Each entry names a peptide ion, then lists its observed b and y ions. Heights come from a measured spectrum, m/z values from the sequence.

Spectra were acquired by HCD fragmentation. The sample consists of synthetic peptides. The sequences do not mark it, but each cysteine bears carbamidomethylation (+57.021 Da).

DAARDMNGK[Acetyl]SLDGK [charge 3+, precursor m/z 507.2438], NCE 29
147.1128/9 = y1,
187.0713/16 = b2,
204.1343/45 = y2,
260.1423/2 = y5(2+),
265.1219/1 = b5(2+),
319.1612/31 = y3,
345.1951/9 = y6(2+),
373.7058/4 = y7(2+),
414.2096/3 = b4,
416.1743/2 = b8(2+),
432.2453/19 = y4,
519.2773/100 = y5,
529.2365/14 = b5,
631.8115/8 = y11(2+),
660.2770/16 = b6,
667.3301/45 = y12(2+),
689.3828/11 = y6,
702.8486/2 = y13(2+),
746.4043/21 = y7,
774.3199/14 = b7,
831.3414/49 = b8,
860.4472/5 = y8

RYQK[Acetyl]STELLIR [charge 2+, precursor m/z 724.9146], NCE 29
175.1190/100 = y1,
288.2030/6 = y2,
468.2327/7 = b7(2+),
514.3712/49 = y4,
524.7747/7 = b8(2+),
831.4935/9 = y7,
935.4581/65 = b7,
1001.5990/6 = y8,
1048.5422/40 = b8,
1129.6576/6 = y9,
1161.6262/42 = b9,
1274.7103/52 = b10,
1292.7208/23 = y10

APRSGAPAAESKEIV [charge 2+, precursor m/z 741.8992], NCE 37
118.0863/3 = y1,
169.0972/4 = b2,
231.1703/3 = y2,
319.1745/8 = b7(2+),
325.1983/5 = b3,
354.6930/13 = b8(2+),
390.2116/13 = b9(2+),
412.2303/2 = b4,
454.7329/10 = b10(2+),
469.2518/4 = b5,
488.3079/4 = y4,
498.2489/3 = b11(2+),
540.2889/29 = b6,
562.2964/8 = b12(2+),
575.3399/2 = y5,
626.8177/100 = b13(2+),
637.3416/3 = b7,
683.3597/15 = b14(2+),
708.3787/26 = b8,
779.4158/38 = b9,
908.4584/74 = b10,
995.4905/41 = b11,
1123.5854/12 = b12,
1252.6281/3 = b13

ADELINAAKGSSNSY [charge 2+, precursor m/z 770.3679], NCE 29
182.0812/14 = y1,
187.0713/42 = b2,
269.1132/21 = y2,
316.1139/100 = b3,
429.1980/71 = b4,
470.1881/1 = y4,
542.2820/11 = b5,
656.3250/3 = b6,
679.8309/3 = b14(2+),
727.3621/8 = b7,
742.3366/21 = y7,
798.3992/4 = b8,
813.3737/27 = y8,
884.4108/21 = y9,
983.5156/2 = b10,
998.4537/62 = y10,
1070.5476/4 = b11,
1111.5378/29 = y11,
1157.5797/2 = b12,
1224.6219/5 = y12,
1271.6227/5 = b13

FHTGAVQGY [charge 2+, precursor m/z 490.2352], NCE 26
182.0812/73 = y1,
239.1026/100 = y2,
285.1346/13 = b2,
307.1583/5 = b6(2+),
367.1612/12 = y3,
371.1876/7 = b7(2+),
386.1823/7 = b3,
399.6983/6 = b8(2+),
443.2037/2 = b4,
466.2296/4 = y4,
514.2408/32 = b5,
594.2882/2 = y6,
613.3093/73 = b6,
741.3679/76 = b7,
798.3893/35 = b8

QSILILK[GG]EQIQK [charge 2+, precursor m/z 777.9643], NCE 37
147.1128/23 = y1,
216.0979/65 = b2,
275.1714/29 = y2,
329.1819/89 = b3,
388.2554/26 = y3,
442.2660/26 = b4,
516.3140/31 = y4,
555.3501/5 = b5,
645.3566/57 = y5,
887.4945/64 = y6,
1000.5786/100 = y7,
1113.6626/53 = y8,
1226.7467/38 = y9,
1339.8308/7 = y10